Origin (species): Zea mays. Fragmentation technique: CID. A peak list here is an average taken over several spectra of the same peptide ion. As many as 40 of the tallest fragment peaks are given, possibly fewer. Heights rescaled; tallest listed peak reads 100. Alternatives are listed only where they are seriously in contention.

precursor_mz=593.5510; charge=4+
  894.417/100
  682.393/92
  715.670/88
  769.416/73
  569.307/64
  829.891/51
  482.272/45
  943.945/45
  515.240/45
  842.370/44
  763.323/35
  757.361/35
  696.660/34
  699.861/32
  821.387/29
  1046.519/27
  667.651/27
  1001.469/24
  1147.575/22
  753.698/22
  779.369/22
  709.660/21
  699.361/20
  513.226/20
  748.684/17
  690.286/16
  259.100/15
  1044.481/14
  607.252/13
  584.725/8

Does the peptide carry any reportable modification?
Yes - carbamidomethylation on C9.

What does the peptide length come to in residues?
21 residues in total.

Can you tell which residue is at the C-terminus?
That is arginine (R).

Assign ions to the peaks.
482.272 → y4+
569.307 → y5+ +S
682.393 → y6+ +L
769.416 → y7+ +S
1046.519 → y9+ +NY
1147.575 → y10+ +T
699.361 → y12++ +HL
779.369 → y13++ +C(cam)
829.891 → y14++ +T
894.417 → y15++ +E
943.945 → y16++ +V
667.651 → y17+++ +N
1044.481 → y18++ +S
696.660 → y18+++
715.670 → y19+++ +G
515.240 → y9-NH3++
821.387 → y14-NH3++
259.100 → int. GSN
699.861 → y12++ iso1

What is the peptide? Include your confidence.
LLGSNVETC(cam)HLTNYSLSHVAR
Reliability: high